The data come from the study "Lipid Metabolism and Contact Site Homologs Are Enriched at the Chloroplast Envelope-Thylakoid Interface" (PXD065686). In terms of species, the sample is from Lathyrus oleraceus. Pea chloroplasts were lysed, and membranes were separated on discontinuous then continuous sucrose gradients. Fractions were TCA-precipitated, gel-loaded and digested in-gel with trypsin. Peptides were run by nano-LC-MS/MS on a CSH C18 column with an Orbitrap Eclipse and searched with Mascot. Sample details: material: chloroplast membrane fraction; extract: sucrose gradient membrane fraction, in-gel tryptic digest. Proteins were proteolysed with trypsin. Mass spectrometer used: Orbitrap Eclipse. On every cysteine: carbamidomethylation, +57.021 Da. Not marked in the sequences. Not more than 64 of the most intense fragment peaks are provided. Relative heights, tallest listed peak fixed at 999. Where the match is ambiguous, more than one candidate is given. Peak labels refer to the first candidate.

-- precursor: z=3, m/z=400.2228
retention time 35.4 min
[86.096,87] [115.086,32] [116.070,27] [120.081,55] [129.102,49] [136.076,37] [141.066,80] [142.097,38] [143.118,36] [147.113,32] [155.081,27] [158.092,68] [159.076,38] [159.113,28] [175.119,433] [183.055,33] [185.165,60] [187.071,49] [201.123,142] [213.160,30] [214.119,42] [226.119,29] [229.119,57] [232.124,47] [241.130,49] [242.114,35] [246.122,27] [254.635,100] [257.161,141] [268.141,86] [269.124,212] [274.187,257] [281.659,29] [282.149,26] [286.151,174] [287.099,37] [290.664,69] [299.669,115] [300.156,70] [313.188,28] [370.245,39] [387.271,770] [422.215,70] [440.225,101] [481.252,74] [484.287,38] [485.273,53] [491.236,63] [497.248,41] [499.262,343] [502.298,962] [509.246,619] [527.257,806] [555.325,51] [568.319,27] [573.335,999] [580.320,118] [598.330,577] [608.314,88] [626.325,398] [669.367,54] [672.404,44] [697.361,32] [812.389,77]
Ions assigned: 175.119 y1+ +R, 274.187 y2+ +V, 387.271 y3+ +L, 502.298 y4+ +D, 573.335 y5+ +A, 672.404 y6+ +V, 286.151 b2+ +ER, 440.225 b4+ +PG, 527.257 b5+ +S, 626.325 b6+ +V, 697.361 b7+ +A, 812.389 b8+ +D, 158.092 y1-NH3+, 257.161 y2-NH3+, 370.245 y3-NH3+, 484.287 y4-H2O+, 485.273 y4-NH3+, 555.325 y5-H2O+, 268.141 b2-H2O+, 269.124 b2-NH3+, 422.215 b4-H2O+, 509.246 b5-H2O+, 608.314 b6-H2O+, 499.262 a5+, 598.330 a6+, 669.367 a7+, 155.081 int PG, 159.076 int AD-CO, 185.165 int LV-CO, 187.071 int AD, 201.123 int DL-CO, 213.160 int LV, 229.119 int DL, 242.114 int PGS, 300.156 int ADL, 86.096 imm. L/I
Best hit: ERPGSVADLVR
ID confidence: 99%
Modified residues: none | Formula: C50H87N17O17 | Precursor mass error: -0.0 ppm | Backbone bonds with an ion: 8 of 10 | From protein: Sister chromatid cohesion protein 1 (KIW84_050274, A0A9D4WI47) | Location: 108-118 | Species: Pisum sativum | Precursor neutral mass: 1197.647 Da | Order taken from the database: E1-R2, P3-G4